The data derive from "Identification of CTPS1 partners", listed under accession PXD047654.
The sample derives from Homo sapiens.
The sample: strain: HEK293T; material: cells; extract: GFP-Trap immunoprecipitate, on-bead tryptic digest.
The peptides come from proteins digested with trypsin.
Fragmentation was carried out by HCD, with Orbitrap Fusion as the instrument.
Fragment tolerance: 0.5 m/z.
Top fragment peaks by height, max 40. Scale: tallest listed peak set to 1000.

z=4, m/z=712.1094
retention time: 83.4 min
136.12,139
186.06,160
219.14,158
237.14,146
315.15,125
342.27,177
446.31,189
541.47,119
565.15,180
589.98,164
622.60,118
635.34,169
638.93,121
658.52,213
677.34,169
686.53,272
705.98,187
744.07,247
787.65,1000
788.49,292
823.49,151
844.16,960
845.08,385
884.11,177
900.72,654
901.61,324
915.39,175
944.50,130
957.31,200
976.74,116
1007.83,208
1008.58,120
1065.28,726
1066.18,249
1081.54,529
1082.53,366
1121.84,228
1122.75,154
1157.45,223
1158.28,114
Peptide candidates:
  ANEAM[Oxidation]AIDTLLISDELFRHQDVATR | confident, 99%
Mods: oxidation on M5; Theoretical neutral mass: 2844.4076 Da; Precursor mass error: +0.3 ppm; Bond coverage: 13 of 24; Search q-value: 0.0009; Protein's organism: Homo sapiens; Measured neutral mass: 2844.408 Da
What each peak is: {"186.06": "b2+", "315.15": "b3+", "446.31": "y4+", "686.53": "y11++", "744.07": "y12++", "787.65": "y13++", "844.16": "y14++", "900.72": "y15++", "915.39": "b9-H2O+", "957.31": "y16++", "1007.83": "y17++", "1065.28": "y18++", "1121.84": "y19++", "1157.45": "y20++"}